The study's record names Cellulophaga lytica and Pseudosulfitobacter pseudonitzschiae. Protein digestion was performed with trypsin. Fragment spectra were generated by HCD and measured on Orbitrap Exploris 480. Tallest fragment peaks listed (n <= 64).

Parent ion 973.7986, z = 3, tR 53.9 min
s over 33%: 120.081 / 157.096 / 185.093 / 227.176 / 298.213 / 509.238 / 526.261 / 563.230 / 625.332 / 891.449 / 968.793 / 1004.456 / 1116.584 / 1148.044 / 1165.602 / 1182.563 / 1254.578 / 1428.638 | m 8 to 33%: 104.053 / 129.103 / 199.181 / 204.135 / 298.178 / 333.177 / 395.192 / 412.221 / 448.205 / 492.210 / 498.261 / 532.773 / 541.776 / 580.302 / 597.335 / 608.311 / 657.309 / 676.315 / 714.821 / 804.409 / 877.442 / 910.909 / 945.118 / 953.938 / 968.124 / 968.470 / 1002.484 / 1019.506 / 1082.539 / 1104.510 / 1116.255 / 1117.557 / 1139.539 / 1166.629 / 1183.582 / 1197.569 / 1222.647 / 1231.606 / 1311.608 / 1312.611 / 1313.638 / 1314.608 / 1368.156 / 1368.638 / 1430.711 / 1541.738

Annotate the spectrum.
104.053 -> imm M; 120.081 -> imm F; 129.103 -> y1-H2O; 157.096 -> a2; 185.093 -> b2; 204.135 -> y2; 298.178 -> b3; 333.177 -> y3; 395.192 -> b4-NH3; 412.221 -> b4; 448.205 -> y4; 509.238 -> b5-NH3; 526.261 -> b5; 563.230 -> y5; 597.335 -> a6; 608.311 -> b6-NH3; 625.332 -> b6; 657.309 -> y11(2+); 676.315 -> y6; 714.821 -> y12(2+); 804.409 -> y7; 891.449 -> y8; 953.938 -> y16(2+); 968.124 -> prec-NH3(3+); 1002.484 -> y9-NH3; 1004.456 -> y17(2+); 1019.506 -> y9; 1082.539 -> b11-H2O; 1104.510 -> y19(2+); 1139.539 -> y20-NH3(2+); 1148.044 -> y20(2+); 1182.563 -> y10; 1197.569 -> y21(2+); 1231.606 -> b12; 1254.578 -> y22(2+); 1311.608 -> y23(2+); 1368.156 -> y24(2+); 1428.638 -> y12; 1541.738 -> y13

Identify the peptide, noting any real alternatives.
SPLNNVSSLTSMFLDMYQSKIDDEGK, 0.99

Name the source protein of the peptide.
histidine kinase (Celly_1787, F0RBX6, Cellulophaga lytica), residues 195 to 220.

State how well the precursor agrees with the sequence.
The theoretical value, m/z 973.7965, yields a relative error of +2.1 ppm.